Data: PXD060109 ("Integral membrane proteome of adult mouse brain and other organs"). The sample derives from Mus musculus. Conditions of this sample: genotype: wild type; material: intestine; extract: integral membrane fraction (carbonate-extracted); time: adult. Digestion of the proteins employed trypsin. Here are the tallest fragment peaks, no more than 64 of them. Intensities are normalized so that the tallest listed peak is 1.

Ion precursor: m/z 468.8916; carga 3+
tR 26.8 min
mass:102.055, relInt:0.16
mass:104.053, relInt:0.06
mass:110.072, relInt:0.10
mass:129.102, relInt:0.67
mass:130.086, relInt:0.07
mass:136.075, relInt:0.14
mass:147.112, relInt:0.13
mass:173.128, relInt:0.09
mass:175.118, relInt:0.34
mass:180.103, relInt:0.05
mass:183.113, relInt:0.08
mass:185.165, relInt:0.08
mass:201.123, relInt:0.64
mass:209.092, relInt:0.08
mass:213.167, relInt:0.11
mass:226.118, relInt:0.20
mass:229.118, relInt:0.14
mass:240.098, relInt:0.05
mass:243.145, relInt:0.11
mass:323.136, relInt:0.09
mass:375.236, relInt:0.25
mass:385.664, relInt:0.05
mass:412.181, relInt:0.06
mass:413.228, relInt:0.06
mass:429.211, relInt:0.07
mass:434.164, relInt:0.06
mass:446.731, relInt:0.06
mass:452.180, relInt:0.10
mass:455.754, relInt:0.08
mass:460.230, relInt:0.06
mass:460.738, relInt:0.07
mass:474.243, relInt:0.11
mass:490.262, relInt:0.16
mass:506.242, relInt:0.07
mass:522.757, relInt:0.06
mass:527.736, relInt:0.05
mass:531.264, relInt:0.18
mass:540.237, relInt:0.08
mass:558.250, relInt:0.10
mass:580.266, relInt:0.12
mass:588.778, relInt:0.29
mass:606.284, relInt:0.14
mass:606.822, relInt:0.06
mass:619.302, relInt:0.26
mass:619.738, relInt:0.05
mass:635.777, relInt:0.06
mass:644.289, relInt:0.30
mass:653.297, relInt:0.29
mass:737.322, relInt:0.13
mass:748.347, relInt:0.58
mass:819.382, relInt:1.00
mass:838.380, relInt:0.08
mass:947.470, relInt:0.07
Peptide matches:
  VEDNKAEEDTVR (prob. 99%)
Calculated mass: 1403.6529 Da; Mass error: +0.1 ppm; Backbone bonds with an ion: 10 of 11; From protein: Butyrophilin-like 6 (Btnl6, A2CG22); Species: Mus musculus; Residues the ladder does not order: T10-V11
Peak annotations: {"819.382": "y7", "201.123": "a2", "748.347": "y6", "175.118": "y1", "644.289": "y11-18(2+)", "653.297": "y11(2+)", "588.778": "y10(2+)", "619.302": "y5", "375.236": "y3", "531.264": "y9(2+)", "490.262": "y4", "102.055": "E immonium", "229.118": "b2", "580.266": "y10-17(2+)", "243.145": "internal NK", "474.243": "y8(2+)", "429.211": "internal DNKA", "947.470": "y8"}